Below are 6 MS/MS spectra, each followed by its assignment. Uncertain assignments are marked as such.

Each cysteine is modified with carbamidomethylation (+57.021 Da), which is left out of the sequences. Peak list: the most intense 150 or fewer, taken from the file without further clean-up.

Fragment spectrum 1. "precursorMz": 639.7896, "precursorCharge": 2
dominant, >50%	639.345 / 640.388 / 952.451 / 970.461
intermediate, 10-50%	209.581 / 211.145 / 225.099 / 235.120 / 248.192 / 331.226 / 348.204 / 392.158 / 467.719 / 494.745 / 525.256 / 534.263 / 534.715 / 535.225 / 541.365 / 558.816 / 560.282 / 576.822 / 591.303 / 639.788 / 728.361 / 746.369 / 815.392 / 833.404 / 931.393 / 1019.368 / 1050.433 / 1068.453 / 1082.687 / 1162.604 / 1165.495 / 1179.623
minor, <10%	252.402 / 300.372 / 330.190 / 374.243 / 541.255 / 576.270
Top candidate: LPHSSS[Phospho]SENIK
Match confidence: low, 40%
Next best: LPHSSSS[Phospho]ENIK (very low, 30%); LPHSS[Phospho]SSENIK (very low, 25%)
Assigned peaks, assuming the first: 970.461 y9-H3PO4, 534.715 y9++, 1165.495 y10, 534.263 y10-H3PO4++, 1050.433 y9-H2O, 639.788 precursor++, 833.404 y8-H3PO4, 931.393 y8, 235.120 int. PH, 746.369 y7-H3PO4, 348.204 b3, 1068.453 y9, 225.099 int. HS, 591.303 b6-H3PO4, 211.145 b2, 1019.368 b9, 330.190 b3-H2O, 374.243 y3

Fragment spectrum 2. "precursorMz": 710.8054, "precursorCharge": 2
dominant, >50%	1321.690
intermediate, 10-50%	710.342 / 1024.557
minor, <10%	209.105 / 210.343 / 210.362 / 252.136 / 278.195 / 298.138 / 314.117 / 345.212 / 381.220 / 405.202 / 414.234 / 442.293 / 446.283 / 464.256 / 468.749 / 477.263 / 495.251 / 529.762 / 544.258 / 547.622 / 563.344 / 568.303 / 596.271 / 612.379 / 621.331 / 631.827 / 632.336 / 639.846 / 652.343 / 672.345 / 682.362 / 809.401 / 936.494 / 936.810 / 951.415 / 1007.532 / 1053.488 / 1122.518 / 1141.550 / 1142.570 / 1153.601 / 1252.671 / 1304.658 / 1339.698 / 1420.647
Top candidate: ISS[Phospho]PM[Oxidation]HPSAGGQR
Match confidence: moderate, 65%
Next best: IS[Phospho]SPM[Oxidation]HPSAGGQR (very low, 25%)
Assigned peaks, assuming the first: 1053.488 y10, 672.345 y7, 1122.518 y11-H3PO4, 809.401 y8, 405.202 y8++

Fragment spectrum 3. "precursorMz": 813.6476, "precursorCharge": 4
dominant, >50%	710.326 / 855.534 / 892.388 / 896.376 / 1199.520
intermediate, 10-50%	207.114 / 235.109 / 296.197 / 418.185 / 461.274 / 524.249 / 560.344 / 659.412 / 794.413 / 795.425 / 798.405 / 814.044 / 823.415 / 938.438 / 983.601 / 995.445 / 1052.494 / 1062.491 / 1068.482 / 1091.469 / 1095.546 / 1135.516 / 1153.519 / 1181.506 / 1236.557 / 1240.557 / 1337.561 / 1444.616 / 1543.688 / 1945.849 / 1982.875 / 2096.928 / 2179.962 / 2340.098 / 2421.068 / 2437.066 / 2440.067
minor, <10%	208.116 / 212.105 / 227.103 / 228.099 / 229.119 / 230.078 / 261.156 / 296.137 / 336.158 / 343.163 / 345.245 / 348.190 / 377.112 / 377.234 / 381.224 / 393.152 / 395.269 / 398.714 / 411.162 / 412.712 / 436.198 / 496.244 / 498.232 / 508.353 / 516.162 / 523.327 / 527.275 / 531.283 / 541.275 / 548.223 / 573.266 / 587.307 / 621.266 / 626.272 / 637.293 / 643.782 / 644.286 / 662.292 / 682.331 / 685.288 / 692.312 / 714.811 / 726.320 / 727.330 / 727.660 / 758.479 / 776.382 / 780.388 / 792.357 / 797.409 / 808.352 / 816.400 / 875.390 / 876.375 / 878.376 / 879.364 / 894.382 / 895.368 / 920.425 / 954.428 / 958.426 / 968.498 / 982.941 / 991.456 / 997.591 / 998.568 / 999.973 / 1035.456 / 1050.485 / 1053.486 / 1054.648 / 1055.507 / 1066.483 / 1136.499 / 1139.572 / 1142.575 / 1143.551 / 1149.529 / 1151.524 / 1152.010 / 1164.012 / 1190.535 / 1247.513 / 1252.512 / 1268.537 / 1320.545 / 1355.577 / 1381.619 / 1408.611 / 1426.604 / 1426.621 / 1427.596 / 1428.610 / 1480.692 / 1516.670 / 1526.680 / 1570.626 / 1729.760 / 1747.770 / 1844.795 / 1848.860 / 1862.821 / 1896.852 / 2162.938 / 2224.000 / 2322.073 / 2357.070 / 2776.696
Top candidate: AYTDFQNNHSS[Phospho]PKPTTLNTAGAPVVVISNK
Match confidence: low, 55%
Next best: AYTDFQNNHS[Phospho]SPKPTTLNTAGAPVVVISNK (very low, 15%); AYTDFQNNHSSPKPT[Phospho]TLNTAGAPVVVISNK (very low, 5%); AYTDFQNNHSSPKPTT[Phospho]LNTAGAPVVVISNK (very low, 5%)
Assigned peaks, assuming the first: 855.534 y8, 983.601 y10, 207.114 a2, 659.412 y6, 2096.928 b18, 560.344 y5, 1982.875 b17, 461.274 y4, 2179.962 b19-H2O, 235.109 b2, 1091.469 b9, 296.197 int. PVV, 348.190 y3, 1247.513 b11-H3PO4, 395.269 int. PVVV, 982.941 b17-H2O++, 726.320 b6, 758.479 y7, 508.353 int. PVVVI, 336.158 b3, 208.116 a2 M+1, 999.973 b18-H3PO4++, 261.156 y2

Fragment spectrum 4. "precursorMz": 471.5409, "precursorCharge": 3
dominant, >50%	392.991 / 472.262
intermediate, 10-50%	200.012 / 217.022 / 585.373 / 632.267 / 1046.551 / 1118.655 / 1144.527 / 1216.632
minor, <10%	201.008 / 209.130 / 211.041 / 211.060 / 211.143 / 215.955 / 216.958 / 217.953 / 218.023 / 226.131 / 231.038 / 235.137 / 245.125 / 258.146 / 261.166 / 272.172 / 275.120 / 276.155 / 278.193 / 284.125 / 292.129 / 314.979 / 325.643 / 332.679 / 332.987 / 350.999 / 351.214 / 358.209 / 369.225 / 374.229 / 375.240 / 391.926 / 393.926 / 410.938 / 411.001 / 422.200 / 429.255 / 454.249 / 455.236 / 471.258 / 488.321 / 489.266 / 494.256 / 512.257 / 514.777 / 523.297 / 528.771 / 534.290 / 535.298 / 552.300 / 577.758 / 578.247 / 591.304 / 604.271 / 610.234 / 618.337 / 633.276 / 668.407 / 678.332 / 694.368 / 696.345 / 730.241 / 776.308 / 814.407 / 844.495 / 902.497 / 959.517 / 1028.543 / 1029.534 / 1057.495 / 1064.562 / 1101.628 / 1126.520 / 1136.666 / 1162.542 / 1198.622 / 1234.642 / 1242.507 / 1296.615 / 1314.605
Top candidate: GLS[Phospho]GQRTPS[Phospho]PPR
Match confidence: low, 60%
Next best: GLS[Phospho]GQRT[Phospho]PSPPR (very low, 25%); GLSGQRT[Phospho]PS[Phospho]PPR (very low, 5%)
Assigned peaks, assuming the first: 1144.527 y10-H3PO4, 369.225 y3, 1057.495 y9-H2O, 1242.507 y10, 489.266 y9-H3PO4++, 351.214 y3-H2O, 272.172 y2

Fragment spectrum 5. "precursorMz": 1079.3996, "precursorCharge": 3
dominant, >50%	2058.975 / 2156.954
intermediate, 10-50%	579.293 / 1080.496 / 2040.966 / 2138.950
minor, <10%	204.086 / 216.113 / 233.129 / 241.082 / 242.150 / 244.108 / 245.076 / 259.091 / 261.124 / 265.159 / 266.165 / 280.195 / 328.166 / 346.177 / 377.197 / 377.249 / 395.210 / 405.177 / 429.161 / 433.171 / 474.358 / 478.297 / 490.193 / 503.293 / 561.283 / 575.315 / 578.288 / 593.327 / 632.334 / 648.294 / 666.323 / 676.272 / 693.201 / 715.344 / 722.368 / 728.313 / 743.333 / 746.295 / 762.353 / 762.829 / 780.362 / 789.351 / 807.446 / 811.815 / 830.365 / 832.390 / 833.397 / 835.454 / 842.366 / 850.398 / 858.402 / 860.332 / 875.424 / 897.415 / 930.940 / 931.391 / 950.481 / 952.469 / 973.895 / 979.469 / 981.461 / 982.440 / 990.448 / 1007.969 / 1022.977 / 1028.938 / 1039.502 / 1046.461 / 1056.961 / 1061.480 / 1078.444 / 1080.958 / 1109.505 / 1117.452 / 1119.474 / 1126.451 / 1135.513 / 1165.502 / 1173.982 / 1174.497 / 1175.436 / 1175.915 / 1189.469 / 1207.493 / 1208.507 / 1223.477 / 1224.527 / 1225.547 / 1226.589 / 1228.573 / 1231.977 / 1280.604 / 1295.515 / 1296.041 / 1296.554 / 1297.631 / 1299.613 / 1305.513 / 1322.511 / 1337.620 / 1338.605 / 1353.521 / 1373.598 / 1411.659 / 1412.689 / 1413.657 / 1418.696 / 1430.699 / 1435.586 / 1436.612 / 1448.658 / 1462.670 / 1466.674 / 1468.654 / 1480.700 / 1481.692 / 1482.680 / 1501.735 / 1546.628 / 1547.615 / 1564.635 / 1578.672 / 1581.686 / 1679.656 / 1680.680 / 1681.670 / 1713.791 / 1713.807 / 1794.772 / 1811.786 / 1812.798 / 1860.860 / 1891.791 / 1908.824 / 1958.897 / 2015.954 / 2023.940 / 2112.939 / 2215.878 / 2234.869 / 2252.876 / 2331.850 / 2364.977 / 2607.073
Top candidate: [Gln->pyro-Glu]-QTGYGWICQECDSSS[Phospho]S[Phospho]KEDENEAERK
Match confidence: very low, 20%
Next best: [Gln->pyro-Glu]-QTGYGWICQECDS[Phospho]SSS[Phospho]KEDENEAERK (very low, 20%); [Gln->pyro-Glu]-QTGYGWICQECDS[Phospho]SS[Phospho]SKEDENEAERK (very low, 15%); [Gln->pyro-Glu]-QTGYGWICQECDSS[Phospho]SS[Phospho]KEDENEAERK (very low, 15%)
Assigned peaks, assuming the first: 490.193 b5, 676.272 b6, 1189.469 b10-NH3, 405.177 a4, 433.171 b4, 1175.436 y19-H3PO4++, 789.351 b7, 990.448 y8, 875.424 y7, 858.402 y7-NH3, 1231.977 y20-H3PO4++, 503.293 y4, 1353.521 y22-H3PO4++, 632.334 y5

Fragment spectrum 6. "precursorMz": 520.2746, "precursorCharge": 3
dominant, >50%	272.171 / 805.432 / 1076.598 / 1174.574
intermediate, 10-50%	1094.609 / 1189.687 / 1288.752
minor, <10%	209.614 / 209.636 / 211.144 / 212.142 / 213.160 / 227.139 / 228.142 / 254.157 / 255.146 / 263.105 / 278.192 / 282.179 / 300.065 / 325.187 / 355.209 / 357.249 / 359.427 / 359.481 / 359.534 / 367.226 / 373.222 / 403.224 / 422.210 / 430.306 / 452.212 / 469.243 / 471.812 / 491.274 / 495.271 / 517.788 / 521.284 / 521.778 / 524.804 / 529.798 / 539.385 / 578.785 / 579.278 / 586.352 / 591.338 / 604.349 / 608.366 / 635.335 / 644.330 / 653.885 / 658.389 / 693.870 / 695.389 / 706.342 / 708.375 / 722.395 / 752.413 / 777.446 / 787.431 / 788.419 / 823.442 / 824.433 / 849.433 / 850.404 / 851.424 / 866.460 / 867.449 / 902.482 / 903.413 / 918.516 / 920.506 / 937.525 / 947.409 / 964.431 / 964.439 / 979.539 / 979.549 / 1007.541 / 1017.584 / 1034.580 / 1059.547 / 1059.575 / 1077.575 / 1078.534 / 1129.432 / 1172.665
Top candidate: TAVIPINGSPRT[Phospho]PR
Match confidence: high, 95%
Precursor mass error: -0.6 ppm
Assigned peaks: 1076.598 y10-H3PO4, 272.171 y2, 1174.574 y10, 1189.687 b12-H3PO4, 1288.752 y12-H3PO4, 866.460 y8-H3PO4, 964.439 y8, 211.144 int. IP, 644.330 b12++, 579.278 y10-NH3++, 706.342 y5, 979.539 y9-H3PO4, 578.785 y10-H2O++, 850.404 y7, 213.160 int. VI, 325.187 int. PIN, 255.146 y2-NH3, 608.366 y5-H3PO4, 752.413 y7-H3PO4, 469.243 int. PINGS, 693.870 y12++, 355.209 y3-H3PO4, 947.409 y8-NH3, 695.389 y6-H3PO4

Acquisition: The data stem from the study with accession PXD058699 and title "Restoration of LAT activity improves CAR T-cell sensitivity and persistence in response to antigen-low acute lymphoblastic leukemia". The sample material stems from Homo sapiens. The enzyme used for digestion was trypsin. Acquisition instrument: Q Exactive HF-X. Charge deconvolution was applied to those fragments whose charge was readable.